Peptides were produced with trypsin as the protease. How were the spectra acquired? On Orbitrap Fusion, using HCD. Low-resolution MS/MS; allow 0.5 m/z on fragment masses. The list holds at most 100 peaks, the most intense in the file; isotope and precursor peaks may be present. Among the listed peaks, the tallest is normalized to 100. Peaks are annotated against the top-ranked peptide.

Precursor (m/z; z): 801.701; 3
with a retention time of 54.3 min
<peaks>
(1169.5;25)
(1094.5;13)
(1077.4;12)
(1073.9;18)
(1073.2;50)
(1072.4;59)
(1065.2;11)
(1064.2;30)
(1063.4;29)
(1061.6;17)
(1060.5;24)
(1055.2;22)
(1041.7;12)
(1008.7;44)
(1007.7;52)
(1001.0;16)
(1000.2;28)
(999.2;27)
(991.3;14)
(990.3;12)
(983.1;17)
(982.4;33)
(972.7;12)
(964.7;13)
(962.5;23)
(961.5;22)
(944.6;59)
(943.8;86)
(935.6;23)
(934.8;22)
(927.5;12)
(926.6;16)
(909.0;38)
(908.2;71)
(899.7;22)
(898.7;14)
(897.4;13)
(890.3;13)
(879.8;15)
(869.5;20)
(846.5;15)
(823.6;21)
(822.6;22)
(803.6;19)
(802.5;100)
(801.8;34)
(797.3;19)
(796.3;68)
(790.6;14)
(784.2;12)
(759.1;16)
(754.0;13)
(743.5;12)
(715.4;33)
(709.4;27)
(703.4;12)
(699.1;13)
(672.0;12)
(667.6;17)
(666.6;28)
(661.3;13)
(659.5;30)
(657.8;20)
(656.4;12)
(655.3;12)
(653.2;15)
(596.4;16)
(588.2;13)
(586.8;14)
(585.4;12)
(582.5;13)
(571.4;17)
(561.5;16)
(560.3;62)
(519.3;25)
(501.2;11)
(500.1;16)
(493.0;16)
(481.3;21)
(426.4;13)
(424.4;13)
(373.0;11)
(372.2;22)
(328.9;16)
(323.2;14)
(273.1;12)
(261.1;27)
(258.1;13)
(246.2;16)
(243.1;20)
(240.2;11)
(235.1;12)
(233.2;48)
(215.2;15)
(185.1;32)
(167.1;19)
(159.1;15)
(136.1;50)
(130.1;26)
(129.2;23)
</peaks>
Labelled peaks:
mz,ion
519.3,y5
656.4,y6
328.9,y6++
743.5,y7
846.5,y8
961.5,y9
1060.5,y10
596.4,y11++
653.2,y12++
879.8,y16++
908.2,y17++
943.8,y18++
1007.7,y19++
500.1,b4-H2O
897.4,b8-H2O
233.2,a2
243.1,b2-H2O or y2-H2O
261.1,y2 or b2
372.2,b3-H2O or y7++
715.4,y20+++ or b20+++
1072.4,y20++ or b20++
1061.6,y10 iso1
Suggested sequence: EMEQAGLRPSLMVDCSHGNSNK [0.90]
Measured neutral mass: 2402.081 Da